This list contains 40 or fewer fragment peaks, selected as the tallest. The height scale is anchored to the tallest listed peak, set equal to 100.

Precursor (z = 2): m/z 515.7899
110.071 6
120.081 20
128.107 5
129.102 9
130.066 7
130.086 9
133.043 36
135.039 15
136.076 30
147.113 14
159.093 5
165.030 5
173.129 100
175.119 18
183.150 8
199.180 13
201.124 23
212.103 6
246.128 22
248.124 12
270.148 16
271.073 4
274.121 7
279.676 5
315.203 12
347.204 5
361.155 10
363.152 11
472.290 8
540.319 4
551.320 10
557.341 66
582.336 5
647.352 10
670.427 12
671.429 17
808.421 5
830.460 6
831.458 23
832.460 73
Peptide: SIC(cam)LPITAR [firm, 99%]
Modified residues: carbamidomethylation on C3
Elemental formula: C44H79N13O13S
Theoretical neutral mass: 1029.5641 Da
Mass error: +1.1 ppm
Backbone bonds with an ion: 5 of 8
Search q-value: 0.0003
Residues whose order the peaks leave open: S1-I2, P5-I6, T7-A8
Labelled peaks:
| m/z | ion |
|---|---|
| 173.129 | a2 |
| 557.341 | y5 |
| 133.043 | immonium C(cam) |
| 201.124 | b2 |
| 175.119 | y1 |
| 670.427 | y6 |
| 361.155 | b3 |
| 830.460 | y7 |
| 347.204 | y3 |
| 540.319 | y5-NH3 |

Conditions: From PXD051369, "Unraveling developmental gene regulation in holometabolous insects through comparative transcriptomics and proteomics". Taxonomy: Bombyx mori. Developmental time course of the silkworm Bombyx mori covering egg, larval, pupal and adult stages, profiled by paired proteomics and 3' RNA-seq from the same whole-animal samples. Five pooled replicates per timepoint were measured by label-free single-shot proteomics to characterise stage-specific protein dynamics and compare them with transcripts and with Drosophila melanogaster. Recorded for this sample: material: whole animal; time: egg, freshly laid (white); stage: egg. The digesting enzyme was trypsin. The peptide ions were fragmented by HCD; the mass spectrometer was Orbitrap Exploris 480.